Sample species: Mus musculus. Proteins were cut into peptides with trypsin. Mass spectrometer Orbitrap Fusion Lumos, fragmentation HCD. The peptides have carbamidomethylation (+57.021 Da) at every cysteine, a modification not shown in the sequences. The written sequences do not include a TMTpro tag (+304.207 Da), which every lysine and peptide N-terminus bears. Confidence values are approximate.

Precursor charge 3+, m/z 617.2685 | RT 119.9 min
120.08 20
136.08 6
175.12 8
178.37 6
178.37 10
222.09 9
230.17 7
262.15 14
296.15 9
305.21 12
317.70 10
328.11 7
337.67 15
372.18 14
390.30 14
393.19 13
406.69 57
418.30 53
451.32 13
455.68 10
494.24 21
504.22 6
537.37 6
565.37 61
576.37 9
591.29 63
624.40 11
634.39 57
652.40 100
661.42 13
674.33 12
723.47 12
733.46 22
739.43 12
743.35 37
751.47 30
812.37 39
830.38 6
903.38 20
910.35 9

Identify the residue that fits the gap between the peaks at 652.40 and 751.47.
The step is 99.07; valine (V) has residue mass 99.07 and matches it.

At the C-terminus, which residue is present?
That is arginine (R).

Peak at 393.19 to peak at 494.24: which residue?
The interval measures 101.05 and matches threonine (T), residue mass 101.05.

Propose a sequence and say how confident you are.
* LFSVCS[Phospho]T[Phospho]PTMSR | 98%

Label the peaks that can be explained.
175.12	y1
262.15	y2
393.19	y3
494.24	y4
591.29	y5
296.15	y5 2+
418.30	b1
565.37	b2
652.40	b3
751.47	b4
674.33	y6-H3PO4
337.67	y6-H3PO4 2+
634.39	b3-H2O
733.46	b4-H2O
390.30	a1
537.37	a2
624.40	a3
723.47	a4
120.08	immonium F
305.21	intact tag

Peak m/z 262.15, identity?
m/z 262.15 is assigned as y2, that is, the last 2 residues (SR), charge 1+.

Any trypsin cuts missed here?
It has none.

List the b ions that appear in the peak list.
b1, b2, b3 and b4.

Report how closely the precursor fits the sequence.
By calculation the m/z is 617.2698, which means an error of -2.2 ppm.